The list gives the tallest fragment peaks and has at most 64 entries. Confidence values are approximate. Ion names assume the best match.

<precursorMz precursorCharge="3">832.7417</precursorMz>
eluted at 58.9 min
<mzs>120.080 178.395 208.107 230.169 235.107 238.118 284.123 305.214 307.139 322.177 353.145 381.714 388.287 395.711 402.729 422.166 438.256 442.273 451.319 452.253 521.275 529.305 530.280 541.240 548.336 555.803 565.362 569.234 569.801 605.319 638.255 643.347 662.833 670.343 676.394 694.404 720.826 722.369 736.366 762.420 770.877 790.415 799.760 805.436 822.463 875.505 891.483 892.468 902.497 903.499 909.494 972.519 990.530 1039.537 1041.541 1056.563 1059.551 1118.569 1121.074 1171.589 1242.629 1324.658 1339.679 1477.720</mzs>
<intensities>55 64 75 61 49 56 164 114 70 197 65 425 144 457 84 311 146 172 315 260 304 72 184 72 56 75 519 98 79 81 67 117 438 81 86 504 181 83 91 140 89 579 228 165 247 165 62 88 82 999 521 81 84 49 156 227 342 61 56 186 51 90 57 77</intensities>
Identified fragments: 451.32 = y1 +K[+304.2071], 565.36 = y2 +N, 694.40 = y3 +E, 822.46 = y4 +Q, 909.49 = y5 +S, 1056.56 = y6 +F, 1171.59 = y7 +D, 1242.63 = y8 +A, 1339.68 = y9 +P, 670.34 = y9 2+, 442.27 = b1 +[+304.2071]-H, 529.31 = b2 +S, 643.35 = b4 +GG, 322.18 = b4 2+, 790.42 = b5 +F, 395.71 = b5 2+, 903.50 = b6 +L, 452.25 = b6 2+, 990.53 = b7 +S, 720.83 = b11 2+, 548.34 = y2-NH3, 676.39 = y3-H2O, 805.44 = y4-NH3, 402.73 = y4-H2O 2+, 891.48 = y5-H2O, 892.47 = y5-NH3, 1039.54 = y6-NH3, 972.52 = b7-H2O, 1059.55 = b8-H3PO4, 530.28 = b8-H3PO4 2+, 762.42 = a5, 875.51 = a6, 235.11 = internal FS, 284.12 = internal PAD, 120.08 = F immonium, 305.21 = cleaved tag
Best hit: [+304.2071]-HSGGFLSS[+79.9663]PADFSQENK[+304.2071] (98%)
PTMs: a TMTpro tag on the N-terminus, phosphorylation on S8 and a TMTpro tag on K17 | Monoisotopic mass: 2495.1979 Da | Mass error: +2.1 ppm | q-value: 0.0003 | Taxon: Homo sapiens | Observed mass: 2495.203 Da | Residues the ladder does not order: none

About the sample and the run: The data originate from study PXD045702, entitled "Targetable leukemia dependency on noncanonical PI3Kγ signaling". Organism: Homo sapiens. Recorded for this sample: extract: phosphopeptide enrichment (Fe-NTA). The protein sample was treated with trypsin for digestion. Instrument: Orbitrap Fusion Lumos (fragmentation by HCD).